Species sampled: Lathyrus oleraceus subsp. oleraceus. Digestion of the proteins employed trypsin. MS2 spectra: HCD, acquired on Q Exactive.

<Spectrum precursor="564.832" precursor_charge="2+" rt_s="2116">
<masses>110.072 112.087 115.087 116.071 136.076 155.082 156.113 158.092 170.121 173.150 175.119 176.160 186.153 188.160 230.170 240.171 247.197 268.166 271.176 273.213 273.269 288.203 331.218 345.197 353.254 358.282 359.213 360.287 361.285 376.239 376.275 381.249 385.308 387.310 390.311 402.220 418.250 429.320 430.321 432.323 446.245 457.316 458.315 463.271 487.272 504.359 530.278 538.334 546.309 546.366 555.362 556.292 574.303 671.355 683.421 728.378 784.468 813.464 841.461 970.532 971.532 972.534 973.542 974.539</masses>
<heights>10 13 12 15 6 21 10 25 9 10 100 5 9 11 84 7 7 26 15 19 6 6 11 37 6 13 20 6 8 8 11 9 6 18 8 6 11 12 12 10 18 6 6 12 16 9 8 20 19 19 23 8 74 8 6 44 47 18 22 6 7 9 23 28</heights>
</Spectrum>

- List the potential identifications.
  (tmt)-DTQPGLLR [confident, 99%]

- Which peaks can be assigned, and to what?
  175.119,y1
230.170,whole tag
574.303,b3
784.468,y7
728.378,b5
345.197,b1
268.166,PGL internal
158.092,y1-NH3
555.362,y5
841.461,b6
155.082,PG internal
538.334,y5-NH3
546.309,a3
813.464,a6
446.245,b2
271.176,y2-NH3
112.087,imm(R-NH3)
418.250,a2
381.249,PGLL internal
556.292,b3-H2O
671.355,b4
683.421,y6
288.203,y2

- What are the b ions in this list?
  b1, b2, b3, b4, b5 and b6.

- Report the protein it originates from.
  NAD-dependent epimerase/dehydratase domain-containing protein (KIW84_063590, A0A9D4W9Y0, Pisum sativum), residues 299 to 306.

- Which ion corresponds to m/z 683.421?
  The signal at m/z 683.421 corresponds to y6, namely the last 6 residues (QPGLLR), charge 1+.

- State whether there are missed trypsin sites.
  Count: 0.